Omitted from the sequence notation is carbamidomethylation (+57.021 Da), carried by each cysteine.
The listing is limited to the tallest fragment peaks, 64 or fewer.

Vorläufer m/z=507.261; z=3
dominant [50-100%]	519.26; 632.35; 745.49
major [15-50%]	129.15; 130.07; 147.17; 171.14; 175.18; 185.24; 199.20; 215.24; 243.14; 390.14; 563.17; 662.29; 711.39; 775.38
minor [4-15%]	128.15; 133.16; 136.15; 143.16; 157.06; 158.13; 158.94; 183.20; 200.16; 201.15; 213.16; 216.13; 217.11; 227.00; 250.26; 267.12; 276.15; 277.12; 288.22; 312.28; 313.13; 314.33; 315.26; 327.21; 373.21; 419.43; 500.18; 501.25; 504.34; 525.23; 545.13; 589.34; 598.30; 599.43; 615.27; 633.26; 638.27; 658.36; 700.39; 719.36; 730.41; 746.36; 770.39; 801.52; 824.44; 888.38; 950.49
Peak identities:
m/z 175.18: y1
m/z 276.15: y2 or b2
m/z 390.14: y3
m/z 519.26: y4
m/z 563.17: b5
m/z 615.27: y5-NH3
m/z 632.35: y5
m/z 633.26: y5 13C
m/z 662.29: b6
m/z 745.49: y6
m/z 746.36: y6 13C
m/z 775.38: b7
m/z 888.38: b8
Putative peptide: M[+15.9949]KDGDVLLLENTR 99%
Modified residues: oxidation on M1 | Explained intensity: 46% | Backbone bonds with an ion: 7 of 12 | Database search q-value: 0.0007 | Protein: Phosphoglycerate kinase (AB1Y20_022475, A0AB34JJ34) | Location: 193-205

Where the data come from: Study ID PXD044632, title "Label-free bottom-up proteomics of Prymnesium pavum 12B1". The sample was obtained from Prymnesium parvum. The sample: strain: 12B1; material: lyophilized cell pellet; extract: tryptic peptides (urea/SDS lysate). Digestion enzyme: trypsin. Spectra were recorded on Orbitrap Fusion using HCD fragmentation. Fragments were measured at unit resolution, so match them within 0.5 m/z.